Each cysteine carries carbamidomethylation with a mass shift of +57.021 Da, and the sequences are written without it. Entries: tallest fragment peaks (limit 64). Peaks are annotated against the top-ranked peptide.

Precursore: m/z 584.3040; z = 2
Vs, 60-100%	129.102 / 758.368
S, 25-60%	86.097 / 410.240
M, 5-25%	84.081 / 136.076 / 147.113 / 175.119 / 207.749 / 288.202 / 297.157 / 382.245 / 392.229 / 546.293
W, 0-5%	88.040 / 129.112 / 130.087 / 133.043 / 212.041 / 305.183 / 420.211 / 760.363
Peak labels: {"y1 +R": 175.119, "y2 +L": 288.202, "y4 +EE": 546.293, "y6 +PD": 758.368, "b3 +(pyro)-QGK": 297.157, "b4 +I": 410.240, "b4-H2O": 392.229, "a4": 382.245, "imm K-NH3": 84.081, "imm L/I": 86.097, "imm D": 88.040, "imm R": 129.112}
Sequence: (pyro)-QGKIPDEELR - 99%
Mods: cyclisation to pyroglutamate on the N-terminus
Molecular formula: C50H82N14O18
Precursor mass error: +0.3 ppm
Matched intensity: 69%
Bond coverage: 5 of 9
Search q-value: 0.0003
Stretches of unproven order: Q1-K3, P5-D6

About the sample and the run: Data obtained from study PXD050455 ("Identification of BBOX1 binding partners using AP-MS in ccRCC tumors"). The sample originates from Homo sapiens. Experimental condition: material: cell-derived xenograft tumor; extract: HA-agarose immunoprecipitate, tryptic digest. Cleavage enzyme: trypsin. MS2 spectra: HCD, acquired on Q Exactive HF.